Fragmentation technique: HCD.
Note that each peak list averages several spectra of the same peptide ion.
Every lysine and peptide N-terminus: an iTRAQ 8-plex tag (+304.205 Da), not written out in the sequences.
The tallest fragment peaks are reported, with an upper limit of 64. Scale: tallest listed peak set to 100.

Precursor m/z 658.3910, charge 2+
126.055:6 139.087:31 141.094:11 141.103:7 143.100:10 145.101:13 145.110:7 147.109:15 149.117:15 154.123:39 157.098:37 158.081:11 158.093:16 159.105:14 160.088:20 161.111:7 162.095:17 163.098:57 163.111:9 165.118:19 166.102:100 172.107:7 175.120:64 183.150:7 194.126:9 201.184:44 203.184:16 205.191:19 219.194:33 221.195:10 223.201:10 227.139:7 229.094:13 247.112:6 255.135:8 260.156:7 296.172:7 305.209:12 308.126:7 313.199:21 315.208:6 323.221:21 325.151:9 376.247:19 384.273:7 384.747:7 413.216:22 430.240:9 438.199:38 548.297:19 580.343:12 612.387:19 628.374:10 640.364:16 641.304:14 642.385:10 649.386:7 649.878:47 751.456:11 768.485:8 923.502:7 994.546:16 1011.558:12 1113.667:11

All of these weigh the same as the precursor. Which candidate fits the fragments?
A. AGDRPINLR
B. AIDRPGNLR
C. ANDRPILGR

Final answer: A, AGDRPINLR. Number of matched b and y ions: 6 for A, 2 for B and 2 for C.

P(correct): 0.99
Fragment annotation:
175.120: y1
649.878: precursor-NH3++
548.297: b3
612.387: y5
376.247: b1
158.093: y1-NH3
305.209: tag ion
1011.558: b7-NH3
751.456: y6-NH3
768.485: y6
649.386: precursor-H2O++
923.502: y8-NH3
384.747: y6++